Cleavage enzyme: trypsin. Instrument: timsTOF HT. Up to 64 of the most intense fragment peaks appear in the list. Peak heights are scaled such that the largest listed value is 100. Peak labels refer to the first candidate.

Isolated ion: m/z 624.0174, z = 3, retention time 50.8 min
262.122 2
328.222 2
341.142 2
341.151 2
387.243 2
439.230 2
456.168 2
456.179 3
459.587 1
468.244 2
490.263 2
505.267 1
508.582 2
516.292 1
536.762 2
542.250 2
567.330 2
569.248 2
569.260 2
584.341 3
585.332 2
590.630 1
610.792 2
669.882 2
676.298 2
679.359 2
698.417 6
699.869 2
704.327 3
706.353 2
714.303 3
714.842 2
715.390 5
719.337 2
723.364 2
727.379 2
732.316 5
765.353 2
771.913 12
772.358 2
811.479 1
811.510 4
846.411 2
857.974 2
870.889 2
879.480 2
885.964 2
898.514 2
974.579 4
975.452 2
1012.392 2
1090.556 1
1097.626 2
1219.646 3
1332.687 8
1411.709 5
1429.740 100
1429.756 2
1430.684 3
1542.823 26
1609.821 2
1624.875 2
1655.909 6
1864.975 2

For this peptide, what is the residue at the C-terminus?
The residue is lysine (K).

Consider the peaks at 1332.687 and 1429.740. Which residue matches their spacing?
The gap comes to 97.053. The residue that fits is proline (P), residue mass 97.053.

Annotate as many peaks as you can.
585.332 is y4, 698.417 is y5 +L, 811.510 is y6 +I, 974.579 is y7 +Y, 1332.687 is y10 +NED, 1429.740 is y11 +P, 1542.823 is y12 +L, 771.913 is y12 2+, 1655.909 is y13 +L, 328.222 is b3 +TIL, 567.330 is y4-H2O, 1411.709 is y11-H2O, 505.267 is DYIL internal, 732.316 is PNEDYI internal

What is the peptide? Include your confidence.
TILLPNEDYILFYKK (prob. 99%)

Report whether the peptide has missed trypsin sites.
The enzyme failed to cut after K14, giving a count of 1.

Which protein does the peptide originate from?
Uncharacterized protein (D1632_00280, A0A3M7LEX2), residues 60 to 74.

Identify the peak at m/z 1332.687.
m/z 1332.687 is y10: the last 10 residues (NEDYILFYKK), charge 1+.

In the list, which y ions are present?
y4, y5, y6, y7, y10, y11, y12 and y13.